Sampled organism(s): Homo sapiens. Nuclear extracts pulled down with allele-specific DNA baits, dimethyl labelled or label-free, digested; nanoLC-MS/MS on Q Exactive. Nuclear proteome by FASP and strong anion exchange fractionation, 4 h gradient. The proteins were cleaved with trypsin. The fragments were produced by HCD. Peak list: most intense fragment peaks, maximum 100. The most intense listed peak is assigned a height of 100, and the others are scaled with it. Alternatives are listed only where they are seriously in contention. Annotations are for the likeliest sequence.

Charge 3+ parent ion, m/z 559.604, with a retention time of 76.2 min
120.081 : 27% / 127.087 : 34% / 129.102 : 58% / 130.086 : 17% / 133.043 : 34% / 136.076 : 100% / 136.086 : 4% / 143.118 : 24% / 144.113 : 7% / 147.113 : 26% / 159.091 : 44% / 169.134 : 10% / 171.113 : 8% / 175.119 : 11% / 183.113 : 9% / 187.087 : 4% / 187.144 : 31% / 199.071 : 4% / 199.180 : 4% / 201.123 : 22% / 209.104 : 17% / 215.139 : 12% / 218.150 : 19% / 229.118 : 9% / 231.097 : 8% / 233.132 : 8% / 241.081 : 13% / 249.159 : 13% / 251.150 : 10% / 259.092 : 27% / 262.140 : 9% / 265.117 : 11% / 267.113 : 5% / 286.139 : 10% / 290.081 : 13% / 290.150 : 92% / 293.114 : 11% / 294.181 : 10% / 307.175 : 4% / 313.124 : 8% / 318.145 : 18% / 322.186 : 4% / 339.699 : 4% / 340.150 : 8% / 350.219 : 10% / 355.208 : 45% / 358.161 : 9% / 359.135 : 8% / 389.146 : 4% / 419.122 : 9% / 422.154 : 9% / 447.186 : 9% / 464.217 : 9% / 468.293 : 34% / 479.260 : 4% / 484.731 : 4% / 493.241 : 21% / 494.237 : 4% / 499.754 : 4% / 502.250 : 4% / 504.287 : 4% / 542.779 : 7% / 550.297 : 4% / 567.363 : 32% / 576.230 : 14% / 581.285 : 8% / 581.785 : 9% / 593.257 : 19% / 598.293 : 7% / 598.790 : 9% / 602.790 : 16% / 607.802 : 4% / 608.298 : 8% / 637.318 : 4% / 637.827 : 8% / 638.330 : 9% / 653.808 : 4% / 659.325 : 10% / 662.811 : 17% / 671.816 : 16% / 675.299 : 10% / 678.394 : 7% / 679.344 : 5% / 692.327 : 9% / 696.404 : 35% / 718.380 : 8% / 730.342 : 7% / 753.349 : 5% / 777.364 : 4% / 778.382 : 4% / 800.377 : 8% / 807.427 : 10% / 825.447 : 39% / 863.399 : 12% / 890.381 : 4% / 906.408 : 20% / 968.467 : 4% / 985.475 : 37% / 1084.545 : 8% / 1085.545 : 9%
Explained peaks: immonium Y at 136.08, y1-H2O+ at 129.10, y3+ at 355.21, y7+ at 825.45, y8+ at 985.48, y6+ at 696.40, immonium C(cam) at 133.04, y4+ at 468.29, y5+ at 567.36, internal EE at 259.09, y1+ at 147.11, y2-NH3+ at 201.12, y8++ at 493.24, b4+ at 593.26, y2+ at 218.15, b2-NH3+ at 318.15, internal HA at 209.10, y11-H2O++ at 662.81, y1-NH3+ at 130.09, y11++ at 671.82, b4-NH3+ at 576.23, internal EE-H2O at 241.08, internal C[Carbamidomethyl]E at 290.08, internal YE-CO at 265.12, internal YE at 293.11, y7-H2O+ at 807.43, internal LH at 251.15, b5-NH3+ at 675.30, internal VLH at 350.22, internal EV at 229.12, internal EEV at 358.16, internal YEE at 422.15, b5+ at 692.33, b3+ at 464.22, internal C[Carbamidomethyl]EE at 419.12, b3-NH3+ at 447.19, y10-NH3++ at 598.79, y9+ iso1 at 1085.55, y9+ at 1084.55, internal EEV-H2O at 340.15, internal EE-CO at 231.10, y10-H2O++ at 598.29, y9++ at 542.78, a1+ at 144.11, y6-H2O+ at 678.39, y12++ at 753.35, y6-H2O++ at 339.70, y8-NH3++ at 484.73, a2+ at 307.18, internal LHA at 322.19, internal EVC[Carbamidomethyl] at 389.15, internal EVLH at 479.26
Best match: [Carbamyl]-KYEEVC[Carbamidomethyl]EEVLHAK [firm, 99%]
PTMs: carbamylation on the N-terminus and carbamidomethylation on C6 | Formula: C72H113N19O25S | Intensity explained: 61% | From protein: Uveal autoantigen with coiled-coil domains and ankyrin repeats (UACA, Q9BZF9) | Residues: 1253-1265 | Residues the ladder does not order: none